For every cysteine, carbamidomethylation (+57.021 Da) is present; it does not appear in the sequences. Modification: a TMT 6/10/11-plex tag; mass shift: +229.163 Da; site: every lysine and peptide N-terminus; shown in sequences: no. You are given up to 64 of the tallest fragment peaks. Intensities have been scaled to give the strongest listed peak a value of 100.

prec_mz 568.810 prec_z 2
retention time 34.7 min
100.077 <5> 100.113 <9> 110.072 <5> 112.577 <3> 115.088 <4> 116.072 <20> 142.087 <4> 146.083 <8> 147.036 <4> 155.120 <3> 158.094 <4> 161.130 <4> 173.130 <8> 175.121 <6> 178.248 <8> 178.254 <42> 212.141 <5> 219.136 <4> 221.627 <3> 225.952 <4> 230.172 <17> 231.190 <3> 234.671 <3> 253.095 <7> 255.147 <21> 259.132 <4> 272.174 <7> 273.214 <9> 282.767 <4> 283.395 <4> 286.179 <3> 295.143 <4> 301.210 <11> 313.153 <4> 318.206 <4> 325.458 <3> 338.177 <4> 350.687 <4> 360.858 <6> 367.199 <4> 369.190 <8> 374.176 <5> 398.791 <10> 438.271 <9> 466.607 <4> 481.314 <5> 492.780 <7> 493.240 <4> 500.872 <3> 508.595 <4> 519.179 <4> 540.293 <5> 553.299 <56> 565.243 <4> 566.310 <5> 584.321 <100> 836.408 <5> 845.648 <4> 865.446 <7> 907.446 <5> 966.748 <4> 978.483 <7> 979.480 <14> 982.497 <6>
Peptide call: AHDPTNPR
Match probability: 0.95
Modified residues: only the fixed ones
Elemental formula: C45[13C]4H78N15[15N]O15
Bonds covered: 5 of 7
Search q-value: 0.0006
Assignments: 110.072 [Imm-H] | 158.094 [y1-NH3] | 175.121 [y1] | 230.172 [whole tag] | 253.095 [int HD] | 255.147 [y2-NH3] | 272.174 [y2] | 273.214 [a1] | 295.143 [int PTN-H2O] | 301.210 [b1] | 313.153 [int PTN] | 367.199 [b5-H2O^2] | 369.190 [y3-NH3] | 438.271 [b2] | 553.299 [b3] | 566.310 [y5-H2O] | 584.321 [y5] | 836.408 [y7] | 865.446 [b6]

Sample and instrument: The sample derives from Desulfitobacterium hafniense DCB-2. Experimental condition: strain: DCB-2; material: cells; extract: OFF-Gel peptide fraction; fraction: 09. Peptides were produced with trypsin as the protease. The mass spectrometer used was Orbitrap Fusion Lumos, with HCD as the fragmentation method.